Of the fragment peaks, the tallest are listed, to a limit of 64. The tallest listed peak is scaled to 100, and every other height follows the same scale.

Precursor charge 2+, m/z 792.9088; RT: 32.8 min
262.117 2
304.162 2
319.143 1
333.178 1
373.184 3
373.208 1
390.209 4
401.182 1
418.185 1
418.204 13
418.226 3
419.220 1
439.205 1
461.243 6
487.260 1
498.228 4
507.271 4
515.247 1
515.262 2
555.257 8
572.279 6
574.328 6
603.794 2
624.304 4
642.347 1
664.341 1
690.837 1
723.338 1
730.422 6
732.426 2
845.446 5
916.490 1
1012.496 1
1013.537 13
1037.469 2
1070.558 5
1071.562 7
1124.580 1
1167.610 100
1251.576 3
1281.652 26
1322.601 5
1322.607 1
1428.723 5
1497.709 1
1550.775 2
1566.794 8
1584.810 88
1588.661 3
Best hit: VGFNPGPADGVIGAGTR (prob. 0.98)
Modified residues: none
Calculated mass: 1583.8056 Da
Error: -1.6 ppm
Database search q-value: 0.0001
Source protein: Membrane-bound lytic murein transglycosylase B (CCNA_03431, A0A0H3CBK3)
Location: 383-399
Species: Caulobacter vibrioides
Observed mass: 1583.803 Da
Residues whose order the peaks leave open: V1-G2, G10-V11, G13-R17
Labelled peaks:
262.117 2 int FN
304.162 2 b3
319.143 1 unknown
333.178 1 unknown
373.184 3 unknown
373.208 1 unknown
390.209 4 unknown
401.182 1 b4-NH3
418.185 1 unknown
418.204 13 b4
418.226 3 unknown
419.220 1 unknown
439.205 1 unknown
461.243 6 y5
487.260 1 unknown
498.228 4 b5-NH3
507.271 4 y11++
515.247 1 unknown
515.262 2 b5
555.257 8 b6-NH3
572.279 6 b6
574.328 6 y6
603.794 2 unknown
624.304 4 unknown
642.347 1 unknown
664.341 1 unknown
690.837 1 unknown
723.338 1 b8-NH3
730.422 6 y8
732.426 2 unknown
845.446 5 y9
916.490 1 y10
1012.496 1 unknown
1013.537 13 y11
1037.469 2 unknown
1070.558 5 y12
1071.562 7 y12 M+1
1124.580 1 b12
1167.610 100 y13
1251.576 3 unknown
1281.652 26 y14
1322.601 5 unknown
1322.607 1 unknown
1428.723 5 y15
1497.709 1 unknown
1550.775 2 unknown
1566.794 8 unknown
1584.810 88 parent
1588.661 3 unknown

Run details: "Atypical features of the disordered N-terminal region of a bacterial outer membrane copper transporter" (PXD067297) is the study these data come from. The material is from Caulobacter vibrioides NA1000. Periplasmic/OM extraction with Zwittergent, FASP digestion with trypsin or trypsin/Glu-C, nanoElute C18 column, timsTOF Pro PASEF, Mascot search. The sample: strain: NA1000; medium: PYE. Proteins were subjected to digestion with trypsin. Acquisition was done on timsTOF Pro.